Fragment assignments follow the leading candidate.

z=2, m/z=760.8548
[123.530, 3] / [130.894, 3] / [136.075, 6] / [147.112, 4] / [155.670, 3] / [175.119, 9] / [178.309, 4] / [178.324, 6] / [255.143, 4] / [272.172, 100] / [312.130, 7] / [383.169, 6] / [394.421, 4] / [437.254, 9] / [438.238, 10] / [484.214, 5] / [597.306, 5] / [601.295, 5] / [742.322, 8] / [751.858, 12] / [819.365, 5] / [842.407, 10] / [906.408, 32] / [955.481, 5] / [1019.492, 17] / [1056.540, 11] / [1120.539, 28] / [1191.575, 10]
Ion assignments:
ion	m/z
y1 +K	147.11
y4 +AGY	438.24
y5 +Y	601.30
y7 +M[Oxidation]A	819.37
y8 +S	906.41
y9 +L	1019.49
y10 +T	1120.54
y11 +A	1191.58
y8-CH4SO	842.41
y10-CH4SO	1056.54
b5-H2O	312.13
b6-H2O	383.17
b7-H2O	484.21
b8-H2O	597.31
precursor-H2O++	751.86
immonium Y	136.08
Peptide: AGGGSATLSM[Oxidation]AYAGYK 0.99
Mods: oxidation on M10 | Bonds covered: 8 of 15 | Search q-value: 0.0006 | Observed mass: 1519.695 Da

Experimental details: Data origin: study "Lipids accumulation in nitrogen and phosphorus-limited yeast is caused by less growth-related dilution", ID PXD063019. Species listed for the study: Yarrowia lipolytica and Rhodotorula toruloides. Experimental condition: strain: IFO0880; material: cells; method: label-free data-dependent acquisition, Orbitrap Fusion Lumos. Protein digestion was performed with trypsin. The fragmentation method was HCD.